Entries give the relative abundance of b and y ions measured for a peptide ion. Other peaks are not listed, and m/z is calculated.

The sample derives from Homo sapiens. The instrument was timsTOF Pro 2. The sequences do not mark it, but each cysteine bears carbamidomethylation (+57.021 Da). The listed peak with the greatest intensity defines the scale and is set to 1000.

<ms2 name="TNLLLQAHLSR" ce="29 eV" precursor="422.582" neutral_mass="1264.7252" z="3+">
<productMz>412.741 583.331 711.390 512.294 262.151 256.651 824.474 216.098 292.169 469.283 329.182 442.266 375.235 582.846 937.558</productMz>
<intensity>1000 906 737 475 453 400 308 224 210 195 186 178 161 154 133</intensity>
<annotation>"y7²⁺" "y5" "y6" "y4" "y2" "y4²⁺" "y7" "b2" "y5²⁺" "y8²⁺" "b3" "b4" "y3" "y10²⁺" "y8"</annotation>
</ms2>

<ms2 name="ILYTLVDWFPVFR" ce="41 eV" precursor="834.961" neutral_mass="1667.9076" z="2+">
<productMz>966.483 851.456 604.370 390.239 665.377 1178.636 227.175 1065.552 818.466 703.439 1279.683 491.286 1004.545 518.309 1442.747</productMz>
<intensity>1000 583 498 463 417 267 238 192 186 179 179 163 124 117 78</intensity>
<annotation>"y7" "y6" "b5" "b3" "y5" "y9" "b2" "y8" "b7" "b6" "y10" "b4" "b8" "y4" "y11"</annotation>
</ms2>

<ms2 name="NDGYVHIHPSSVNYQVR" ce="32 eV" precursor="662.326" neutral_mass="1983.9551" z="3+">
<productMz>468.720 935.963 718.873 549.230 768.408 450.162 525.272 778.421 952.485 878.450 679.352 1186.596 560.762 565.309 865.453 1049.537 799.373 936.432</productMz>
<intensity>1000 849 830 821 802 783 755 736 736 717 670 642 613 604 566 538 406 113</intensity>
<annotation>"b8²⁺" "y16²⁺" "y12²⁺" "b5" "y13²⁺" "b4" "y9²⁺" "y6" "y8" "y15²⁺" "y5" "y10" "b10²⁺" "y4" "y7" "y9" "b7" "b8"</annotation>
</ms2>

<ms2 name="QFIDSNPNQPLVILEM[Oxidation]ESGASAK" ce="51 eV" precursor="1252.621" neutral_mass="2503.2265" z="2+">
<productMz>520.273 1254.611 376.219 1460.766 504.245 433.241</productMz>
<intensity>1000 989 916 674 653 453</intensity>
<annotation>"y6" "b11" "y4" "y14" "b4" "y5"</annotation>
</ms2>

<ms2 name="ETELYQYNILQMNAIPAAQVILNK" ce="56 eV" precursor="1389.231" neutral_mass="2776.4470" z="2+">
<productMz>374.240 1267.620 1041.452 1154.536 1137.699 1066.662 487.324 1623.925 636.288 1382.782 261.156 764.346 953.578 586.392 785.488 1251.742 1510.841 927.409</productMz>
<intensity>1000 952 940 916 868 819 807 747 663 663 639 639 639 566 554 349 277 217</intensity>
<annotation>"y3" "b10" "b8" "b9" "y11" "y10" "y4" "y15" "b5" "y13" "y2" "b6" "y9" "y5" "y7" "y12" "y14" "b7"</annotation>
</ms2>

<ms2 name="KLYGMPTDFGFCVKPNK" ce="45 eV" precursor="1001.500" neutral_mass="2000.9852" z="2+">
<productMz>358.208 486.303 906.439 949.492 593.312 1096.561 1409.688 1257.597</productMz>
<intensity>1000 954 633 550 504 486 101 83</intensity>
<annotation>"y3" "y4" "b8" "y8" "b5" "y9" "y12" "b11"</annotation>
</ms2>

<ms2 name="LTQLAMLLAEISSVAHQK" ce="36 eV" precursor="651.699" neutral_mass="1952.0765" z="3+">
<productMz>535.285 749.408 756.400 1069.564 412.230 456.282 669.368 499.767</productMz>
<intensity>1000 990 796 765 714 694 551 347</intensity>
<annotation>"y10²⁺" "y14²⁺" "y7" "y10" "y3" "b4" "y6" "y9²⁺"</annotation>
</ms2>

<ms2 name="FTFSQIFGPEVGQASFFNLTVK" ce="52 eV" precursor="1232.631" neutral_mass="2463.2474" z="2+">
<productMz>347.229 611.282 871.435 955.525 1593.827 928.456 1026.562 724.366 1536.806 721.424 1211.642 1253.620</productMz>
<intensity>1000 752 752 624 496 487 427 359 325 256 222 154</intensity>
<annotation>"y3" "b5" "b7" "y8" "y15" "b8" "y9" "b6" "y14" "y6" "y11" "b11"</annotation>
</ms2>

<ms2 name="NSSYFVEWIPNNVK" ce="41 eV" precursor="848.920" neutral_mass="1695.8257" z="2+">
<productMz>870.483 452.178 474.267 999.526 1126.520 599.246 698.314 1408.726 827.357 684.404 571.320 1013.436 1245.663 1098.594 1495.758 1337.616</productMz>
<intensity>1000 963 789 727 671 596 528 447 428 404 298 298 286 118 118 56</intensity>
<annotation>"y7" "b4" "y4" "y8" "b9" "b5" "b6" "y11" "b7" "y6" "y5" "b8" "y10" "y9" "y12" "b11"</annotation>
</ms2>

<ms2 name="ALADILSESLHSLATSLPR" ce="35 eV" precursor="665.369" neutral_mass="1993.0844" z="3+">
<productMz>905.489 755.915 699.373 844.489 547.819 861.967 591.336 962.031 869.970 711.385 573.336 644.373 1397.738 371.193 981.548 484.277 757.457 1181.664 1094.632 597.361 812.457 491.277 655.857 379.232</productMz>
<intensity>1000 955 761 653 631 613 581 491 459 450 423 423 306 284 270 243 230 230 221 212 90 45 45 41</intensity>
<annotation>"y17²⁺" "y14²⁺" "y13²⁺" "y8" "y10²⁺" "b17²⁺" "y11²⁺" "y18²⁺" "y16²⁺" "b14²⁺" "y5" "y6" "y13" "b4" "y9" "b5" "y7" "y11" "y10" "b6" "y15²⁺" "y9²⁺" "y12²⁺" "y7²⁺"</annotation>
</ms2>